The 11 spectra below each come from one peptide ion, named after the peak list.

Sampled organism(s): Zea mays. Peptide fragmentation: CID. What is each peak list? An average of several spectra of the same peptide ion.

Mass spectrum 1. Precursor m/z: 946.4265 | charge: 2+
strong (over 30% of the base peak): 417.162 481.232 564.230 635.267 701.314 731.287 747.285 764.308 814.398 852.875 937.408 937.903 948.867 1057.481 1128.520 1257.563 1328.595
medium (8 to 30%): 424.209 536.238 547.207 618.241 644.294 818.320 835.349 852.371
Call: STNNFAEANELGYGGYGK (almost certain)
Interpreted peaks: 417.162 b4; 424.209 y4; 481.232 y5; 536.238 a5; 547.207 b5-NH3; 564.230 b5; 618.241 b6-NH3; 635.267 b6; 644.294 y6; 701.314 y7; 747.285 b7-NH3; 764.308 b7; 814.398 y8; 818.320 b8-NH3; 835.349 b8; 852.371 y16²⁺; 852.875 y16²⁺+i; 937.408 parent-H2O²⁺; 937.903 parent-NH3²⁺; 1057.481 y10; 1128.520 y11; 1257.563 y12; 1328.595 y13

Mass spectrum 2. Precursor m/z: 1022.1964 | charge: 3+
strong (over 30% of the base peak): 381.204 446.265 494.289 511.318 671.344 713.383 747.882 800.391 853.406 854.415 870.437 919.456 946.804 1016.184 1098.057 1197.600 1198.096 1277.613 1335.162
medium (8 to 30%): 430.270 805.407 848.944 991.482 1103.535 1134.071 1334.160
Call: QVVALC[Carbamidomethyl]QAPFLLDDPHVGLMFPADAIAR (highly likely)
Interpreted peaks: 381.204 b4-NH3; 430.270 y4; 494.289 b5-NH3; 511.318 b5; 671.344 b6; 713.383 y7; 747.882 y14²⁺; 805.407 y15²⁺; 853.406 b8-NH3; 854.415 y16-NH3²⁺; 870.437 b8; 919.456 y17²⁺; 991.482 y9; 1016.184 parent-H2O³⁺; 1098.057 y20²⁺; 1197.600 y22²⁺; 1198.096 y22²⁺+i; 1277.613 y23²⁺; 1334.160 y24²⁺

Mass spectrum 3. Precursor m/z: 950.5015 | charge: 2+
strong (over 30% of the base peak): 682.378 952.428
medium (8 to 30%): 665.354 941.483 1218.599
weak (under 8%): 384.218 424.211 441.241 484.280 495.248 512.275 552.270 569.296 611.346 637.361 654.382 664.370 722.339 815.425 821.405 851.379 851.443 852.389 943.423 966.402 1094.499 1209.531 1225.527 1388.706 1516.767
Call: QAALGAGIPNSVVC[Carbamidomethyl]TTVNK (highly likely)
Interpreted peaks: 384.218 b4; 424.211 b5-NH3; 441.241 b5; 484.280 a6; 495.248 b6-NH3; 512.275 b6; 552.270 b7-NH3; 569.296 b7; 654.382 a8; 664.370 b8-H2O; 665.354 b8-NH3; 682.378 b8; 722.339 y6; 815.425 y16²⁺; 821.405 y7; 941.483 parent-H2O²⁺; 1218.599 y11; 1388.706 y13; 1516.767 y15

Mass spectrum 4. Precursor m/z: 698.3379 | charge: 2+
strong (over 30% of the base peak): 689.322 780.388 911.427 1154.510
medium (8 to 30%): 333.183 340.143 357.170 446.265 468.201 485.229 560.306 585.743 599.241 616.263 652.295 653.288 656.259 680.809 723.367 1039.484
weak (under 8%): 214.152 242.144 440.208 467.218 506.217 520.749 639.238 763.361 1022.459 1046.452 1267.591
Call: QLDQMGYNIGTR (almost certain)
Interpreted peaks: 214.152 a2; 242.144 b2; 333.183 y3; 340.143 b3-NH3; 357.170 b3; 446.265 y4; 467.218 b4-H2O; 468.201 b4-NH3; 485.229 b4; 560.306 y5; 599.241 b5-NH3; 616.263 b5; 656.259 b6-NH3; 689.322 parent-H2O²⁺; 723.367 y6; 763.361 y7-NH3; 780.388 y7; 911.427 y8; 1022.459 y9-NH3; 1039.484 y9; 1046.452 b9-NH3; 1154.510 y10; 1267.591 y11

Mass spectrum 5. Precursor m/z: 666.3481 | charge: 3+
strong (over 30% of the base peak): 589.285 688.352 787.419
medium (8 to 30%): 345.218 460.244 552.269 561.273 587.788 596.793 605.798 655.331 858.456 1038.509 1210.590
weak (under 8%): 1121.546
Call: SSIQLHLDGSTAVVEDIGR (highly likely)
Interpreted peaks: 345.218 y3; 460.244 y4; 561.273 b11-H2O²⁺; 589.285 y5; 596.793 b12-H2O²⁺; 605.798 b12²⁺; 655.331 b13²⁺; 688.352 y6; 787.419 y7; 858.456 y8; 1038.509 b10; 1121.546 b11-H2O; 1210.590 b12

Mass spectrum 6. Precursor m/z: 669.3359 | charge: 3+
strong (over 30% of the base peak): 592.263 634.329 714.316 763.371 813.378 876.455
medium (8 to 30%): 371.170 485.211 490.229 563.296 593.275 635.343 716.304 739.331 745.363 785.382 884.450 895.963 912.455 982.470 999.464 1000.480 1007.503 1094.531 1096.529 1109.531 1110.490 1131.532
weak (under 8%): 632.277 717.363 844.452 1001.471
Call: RPEMAEVVSMLEAIDTSK (highly likely)
Interpreted peaks: 563.296 y5; 634.329 y6; 635.343 y6+i; 714.316 b6; 745.363 y7-H2O; 763.371 y7; 785.382 a7; 813.378 b7; 876.455 y8; 884.450 a8; 912.455 b8; 982.470 b9-NH3; 999.464 b9; 1007.503 y9; 1094.531 y10

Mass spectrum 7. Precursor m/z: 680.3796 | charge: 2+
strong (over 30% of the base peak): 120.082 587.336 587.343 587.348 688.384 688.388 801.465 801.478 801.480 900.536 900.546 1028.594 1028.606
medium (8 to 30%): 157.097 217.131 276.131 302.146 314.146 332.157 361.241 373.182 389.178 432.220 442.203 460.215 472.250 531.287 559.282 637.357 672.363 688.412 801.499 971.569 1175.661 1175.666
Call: SPFGAVITPETLK (almost certain)
Interpreted peaks: 120.082 imm(F); 157.097 a2; 276.131 internal-FGA; 302.146 internal-PFG; 314.146 b3-H2O; 332.157 b3; 361.241 y3; 373.182 internal-PFGA; 389.178 b4; 432.220 a5; 442.203 b5-H2O; 460.215 b5; 472.250 internal-PFGAV; 531.287 a6; 559.282 b6; 587.343 y5; 672.363 b7; 688.388 y6; 801.478 y7; 900.536 y8; 971.569 y9; 1028.594 y10; 1175.666 y11

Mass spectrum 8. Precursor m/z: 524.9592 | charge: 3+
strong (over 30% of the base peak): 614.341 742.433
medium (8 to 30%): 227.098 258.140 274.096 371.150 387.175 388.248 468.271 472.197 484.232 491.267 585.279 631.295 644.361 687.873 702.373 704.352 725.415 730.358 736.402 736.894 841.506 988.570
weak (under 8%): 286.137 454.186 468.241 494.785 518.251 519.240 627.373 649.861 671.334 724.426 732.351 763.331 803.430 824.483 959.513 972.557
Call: TPSGEIFVKPELQK (almost certain)
Interpreted peaks: 227.098 internal-PE; 258.140 a3; 274.096 internal-SGE; 286.137 b3; 371.150 internal-PSGE; 388.248 y3; 454.186 b5-H2O; 468.241 internal-PELQ; 468.271 internal-KPEL; 472.197 b5; 484.232 internal-PSGEI; 491.267 y13³⁺; 494.785 y8²⁺; 585.279 b6; 614.341 y5; 631.295 internal-PSGEIF; 644.361 y11²⁺; 687.873 y12²⁺; 704.352 a7; 724.426 y6-H2O; 725.415 y6-NH3; 732.351 b7; 736.402 y13²⁺; 736.894 y13²⁺+i; 742.433 y6; 824.483 y7-NH3; 841.506 y7; 959.513 b9; 988.570 y8

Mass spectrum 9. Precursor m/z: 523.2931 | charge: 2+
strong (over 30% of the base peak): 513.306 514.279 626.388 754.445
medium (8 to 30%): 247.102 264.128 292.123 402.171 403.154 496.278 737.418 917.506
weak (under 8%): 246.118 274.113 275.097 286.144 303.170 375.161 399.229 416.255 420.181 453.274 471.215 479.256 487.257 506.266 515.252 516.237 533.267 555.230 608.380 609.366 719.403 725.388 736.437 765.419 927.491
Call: QYQLPLQR (almost certain)
Interpreted peaks: 264.128 a2; 274.113 b2-H2O; 275.097 b2-NH3; 286.144 y2-NH3; 292.123 b2; 303.170 y2; 399.229 y3-NH3; 402.171 b3-H2O; 403.154 b3-NH3; 416.255 y3; 420.181 b3; 496.278 y4-NH3; 513.306 y4; 514.279 parent-H2O²⁺; 515.252 b4-H2O; 516.237 b4-NH3; 533.267 b4; 609.366 y5-NH3; 626.388 y5; 725.388 b6-H2O; 737.418 y6-NH3; 754.445 y6; 917.506 y7

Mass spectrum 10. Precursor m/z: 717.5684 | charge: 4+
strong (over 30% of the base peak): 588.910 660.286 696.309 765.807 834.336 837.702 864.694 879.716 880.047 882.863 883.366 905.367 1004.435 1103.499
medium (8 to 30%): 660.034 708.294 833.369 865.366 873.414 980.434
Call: TEGADHFFVVPHDFGAC[Carbamidomethyl]FHYQEEK (highly likely)
Interpreted peaks: 588.910 y14³⁺; 660.034 y22⁴⁺; 660.286 y22⁴⁺+i; 696.309 y5; 708.294 y11²⁺; 765.807 y12²⁺; 833.369 y6; 834.336 y13²⁺; 864.694 b22³⁺; 879.716 y22³⁺; 880.047 y22³⁺+i; 882.863 y14²⁺; 883.366 y14²⁺+i; 905.367 b8; 980.434 y7; 1004.435 b9; 1103.499 b10

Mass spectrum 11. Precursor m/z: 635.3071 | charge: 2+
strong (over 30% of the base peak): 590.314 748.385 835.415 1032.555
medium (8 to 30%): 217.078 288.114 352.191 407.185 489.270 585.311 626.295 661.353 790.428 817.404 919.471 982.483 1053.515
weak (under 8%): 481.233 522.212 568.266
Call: TDAFSSATTNVR (almost certain)
Interpreted peaks: 217.078 b2; 288.114 b3; 489.270 y4; 522.212 b5; 590.314 y5; 626.295 parent-H2O²⁺; 661.353 y6; 748.385 y7; 817.404 y8-H2O; 835.415 y8; 982.483 y9; 1053.515 y10